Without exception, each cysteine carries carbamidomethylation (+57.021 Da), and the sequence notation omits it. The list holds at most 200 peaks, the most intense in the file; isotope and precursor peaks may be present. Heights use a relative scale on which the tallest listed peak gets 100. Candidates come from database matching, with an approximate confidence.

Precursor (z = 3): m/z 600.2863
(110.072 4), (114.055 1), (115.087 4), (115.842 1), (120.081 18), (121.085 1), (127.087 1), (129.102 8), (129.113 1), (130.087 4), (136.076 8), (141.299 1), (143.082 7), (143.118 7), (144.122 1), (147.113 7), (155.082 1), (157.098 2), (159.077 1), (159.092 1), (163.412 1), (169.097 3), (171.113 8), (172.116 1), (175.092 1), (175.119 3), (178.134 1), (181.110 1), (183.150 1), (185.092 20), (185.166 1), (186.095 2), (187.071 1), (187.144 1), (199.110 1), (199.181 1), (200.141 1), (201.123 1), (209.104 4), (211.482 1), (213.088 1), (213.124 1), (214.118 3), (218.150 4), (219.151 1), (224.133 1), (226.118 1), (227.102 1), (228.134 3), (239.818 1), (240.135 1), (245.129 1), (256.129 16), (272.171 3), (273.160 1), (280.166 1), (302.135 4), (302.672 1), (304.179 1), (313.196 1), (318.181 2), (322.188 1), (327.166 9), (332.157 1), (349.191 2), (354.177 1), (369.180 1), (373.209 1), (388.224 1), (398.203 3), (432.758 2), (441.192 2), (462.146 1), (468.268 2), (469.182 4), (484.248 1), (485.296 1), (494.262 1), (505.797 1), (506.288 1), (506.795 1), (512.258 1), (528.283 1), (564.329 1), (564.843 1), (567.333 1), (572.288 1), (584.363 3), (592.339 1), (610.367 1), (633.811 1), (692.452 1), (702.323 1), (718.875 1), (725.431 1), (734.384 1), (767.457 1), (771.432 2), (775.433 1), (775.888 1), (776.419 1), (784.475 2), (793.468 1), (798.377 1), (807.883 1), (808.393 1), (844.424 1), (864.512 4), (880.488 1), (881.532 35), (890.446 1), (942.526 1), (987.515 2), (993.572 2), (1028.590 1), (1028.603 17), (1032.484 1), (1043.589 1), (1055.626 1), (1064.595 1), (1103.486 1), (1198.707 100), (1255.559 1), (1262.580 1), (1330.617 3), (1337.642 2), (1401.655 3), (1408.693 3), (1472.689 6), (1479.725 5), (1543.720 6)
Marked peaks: 147.113 (y1 +K); 218.150 (y2 +A); 349.191 (y3 +M); 512.258 (y4 +Y); 1330.617 (y11); 1401.655 (y12 +A); 1472.689 (y13 +A); 1543.720 (y14 +A); 807.883 (y15^2 +A); 114.055 (b1 +(+42.01)-A); 185.092 (b2 +A); 256.129 (b3 +A); 327.166 (b4 +A); 398.203 (b5 +A); 129.102 (y1-H2O); 130.087 (y1-NH3); 200.141 (y2-H2O); 201.123 (y2-NH3); 1408.693 (y13-CH4SO); 1479.725 (y14-CH4SO); 775.888 (y15-CH4SO^2); 157.098 (a2); 228.134 (a3); 214.118 (int AAA); 129.113 (imm R); 136.076 (imm Y); 186.095 (b2 13C); 219.151 (y2 13C)
Best hit: (+42.01)-AAAAAAGTREEM(+15.99)VYMAK (high)
Modified residues: acetylation on the N-terminus and oxidation on M12 | Theoretical neutral mass: 1797.8390 Da | Precursor error: -1.0 ppm | Intensity explained: 29%

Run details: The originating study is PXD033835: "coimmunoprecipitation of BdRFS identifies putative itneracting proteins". Biological source: Brachypodium distachyon. Experimental condition: material: leaf; health: healthy; extract: co-immunoprecipitation eluate, in-gel trypsin digest. The proteins underwent trypsin digestion. Tandem mass spectra were obtained on Q Exactive HF. The peak lists were processed by MaxQuant, which moves fragments of known charge to their 1+ m/z.